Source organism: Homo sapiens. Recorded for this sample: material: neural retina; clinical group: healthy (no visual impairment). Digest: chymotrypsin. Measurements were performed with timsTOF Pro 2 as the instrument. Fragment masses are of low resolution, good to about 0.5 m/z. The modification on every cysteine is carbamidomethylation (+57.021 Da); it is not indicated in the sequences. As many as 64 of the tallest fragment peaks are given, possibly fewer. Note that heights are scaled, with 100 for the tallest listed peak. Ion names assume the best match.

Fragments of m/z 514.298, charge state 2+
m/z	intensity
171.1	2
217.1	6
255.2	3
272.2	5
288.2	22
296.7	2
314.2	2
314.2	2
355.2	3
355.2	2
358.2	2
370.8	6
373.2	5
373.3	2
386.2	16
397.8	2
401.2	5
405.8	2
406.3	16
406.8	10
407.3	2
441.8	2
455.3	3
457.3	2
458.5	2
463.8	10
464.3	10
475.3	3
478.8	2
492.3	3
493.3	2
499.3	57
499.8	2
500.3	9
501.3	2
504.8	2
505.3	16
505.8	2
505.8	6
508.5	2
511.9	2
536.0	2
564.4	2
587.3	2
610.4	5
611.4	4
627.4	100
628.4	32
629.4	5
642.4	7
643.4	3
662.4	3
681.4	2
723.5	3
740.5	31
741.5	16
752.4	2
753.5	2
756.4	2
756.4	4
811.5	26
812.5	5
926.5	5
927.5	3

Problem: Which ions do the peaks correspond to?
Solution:
y2 272.2
y3 386.2
y4 499.3
y5 627.4
y5^2 314.2
y6 740.5
y6^2 370.8
y7 811.5
y7^2 406.3
y8 926.5
y8^2 463.8
b2 217.1
b3 288.2
b4 401.2
b6 642.4
b7 756.4
y2-NH3 255.2
y5-NH3 610.4
y6-NH3 723.5
a4 373.2
p-H2O^2 505.3
y5+i 628.4
b6+i 643.4
y6+i 741.5
y7+i 812.5
y8+i 927.5

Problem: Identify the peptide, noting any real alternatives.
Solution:
* TDAIKLNPR	0.99

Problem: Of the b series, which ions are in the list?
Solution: b2, b3, b4, b6 and b7.

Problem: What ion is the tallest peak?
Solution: You are looking at y5 at m/z 627.4, which corresponds to the last 5 residues (KLNPR), charge 1+.

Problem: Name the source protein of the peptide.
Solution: Putative protein FAM10A4 (ST13P4, Q8IZP2), residues 134 to 142 (other genes whose proteins hold it: 2).

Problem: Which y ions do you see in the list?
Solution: y2, y3, y4, y5, y6, y7 and y8.